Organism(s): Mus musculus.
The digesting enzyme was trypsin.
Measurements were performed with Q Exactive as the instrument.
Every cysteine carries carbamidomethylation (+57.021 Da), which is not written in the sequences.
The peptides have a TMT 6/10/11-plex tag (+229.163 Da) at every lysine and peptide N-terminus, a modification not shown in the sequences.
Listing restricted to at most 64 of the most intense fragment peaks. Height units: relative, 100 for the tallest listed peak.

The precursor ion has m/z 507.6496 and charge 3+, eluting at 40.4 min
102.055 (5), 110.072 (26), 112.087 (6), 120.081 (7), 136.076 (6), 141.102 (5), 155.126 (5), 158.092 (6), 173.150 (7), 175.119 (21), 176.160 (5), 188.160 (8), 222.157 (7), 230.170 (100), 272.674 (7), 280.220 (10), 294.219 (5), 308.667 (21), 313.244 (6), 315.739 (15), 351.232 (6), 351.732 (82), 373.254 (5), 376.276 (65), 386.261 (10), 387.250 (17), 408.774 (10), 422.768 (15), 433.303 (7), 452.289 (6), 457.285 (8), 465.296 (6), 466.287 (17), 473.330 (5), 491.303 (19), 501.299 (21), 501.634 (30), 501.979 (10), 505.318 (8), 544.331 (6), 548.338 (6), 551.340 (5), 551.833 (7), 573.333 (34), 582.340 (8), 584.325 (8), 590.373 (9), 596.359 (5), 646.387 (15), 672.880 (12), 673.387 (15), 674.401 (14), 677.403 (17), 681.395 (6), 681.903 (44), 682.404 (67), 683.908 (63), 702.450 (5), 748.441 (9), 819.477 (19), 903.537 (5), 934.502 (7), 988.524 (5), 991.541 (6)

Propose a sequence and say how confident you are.
KDAASVDK
Assignment confidence: very likely, 90%

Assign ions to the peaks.
230.17 (cleaved tag), 351.73 (b2^2), 376.28 (y1), 573.33 (b7^2), 491.30 (y2), 819.48 (y6), 387.25 (b3^2), 677.40 (y4), 466.29 (b5^2), 422.77 (b4^2), 748.44 (y5), 590.37 (y3), 934.50 (y7), 702.45 (b2), 294.22 (b1^2)

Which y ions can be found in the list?
y1, y2, y3, y4, y5, y6 and y7.